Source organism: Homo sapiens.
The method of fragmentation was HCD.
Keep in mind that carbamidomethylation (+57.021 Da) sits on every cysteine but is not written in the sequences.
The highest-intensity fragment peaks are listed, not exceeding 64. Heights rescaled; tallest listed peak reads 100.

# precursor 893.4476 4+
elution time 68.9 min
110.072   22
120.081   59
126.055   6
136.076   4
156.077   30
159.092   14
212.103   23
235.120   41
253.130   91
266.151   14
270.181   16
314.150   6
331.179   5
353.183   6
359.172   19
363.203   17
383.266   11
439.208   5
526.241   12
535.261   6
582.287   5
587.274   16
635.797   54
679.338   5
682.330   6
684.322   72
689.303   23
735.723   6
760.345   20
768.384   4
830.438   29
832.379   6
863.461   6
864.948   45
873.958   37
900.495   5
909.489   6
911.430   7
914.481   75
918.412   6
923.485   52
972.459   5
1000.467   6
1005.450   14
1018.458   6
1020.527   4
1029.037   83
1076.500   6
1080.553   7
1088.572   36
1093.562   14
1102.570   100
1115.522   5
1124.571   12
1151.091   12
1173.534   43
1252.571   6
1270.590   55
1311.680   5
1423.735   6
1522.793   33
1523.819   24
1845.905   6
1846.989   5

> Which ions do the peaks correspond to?
110.072,imm H
120.081,imm F
136.076,imm Y
156.077,y1
159.092,imm W
212.103,int. PN
235.120,y2-H2O
253.130,y2
266.151,int. PPA
270.181,b3
353.183,int. PPAS
359.172,int. PNF
363.203,int. PPPA
383.266,b4
439.208,y3
526.241,y4
587.274,y11²⁺
635.797,y12²⁺
684.322,y13²⁺
689.303,y5
760.345,y6
830.438,b15²⁺
863.461,b8
864.948,b16-H2O²⁺
873.958,b16²⁺
914.481,b17-H2O²⁺
918.412,y8
923.485,b17²⁺
1005.450,y9
1020.527,b19-NH3²⁺
1029.037,b19²⁺
1093.562,b20-H2O²⁺
1102.570,b20²⁺
1124.571,b11
1151.091,b21²⁺
1173.534,y11
1252.571,y12-H2O
1270.590,y12
1423.735,b13
1522.793,b14

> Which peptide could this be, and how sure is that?
GVLLLDHDGGFWLVHSVPNFPPPASSAAYSWPH (high)

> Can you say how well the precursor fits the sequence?
Compared with the calculated m/z (893.4453), the error amounts to +2.6 ppm.

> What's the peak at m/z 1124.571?
You are looking at b11 at m/z 1124.571, which corresponds to the first 11 residues (GVLLLDHDGGF), charge 1+.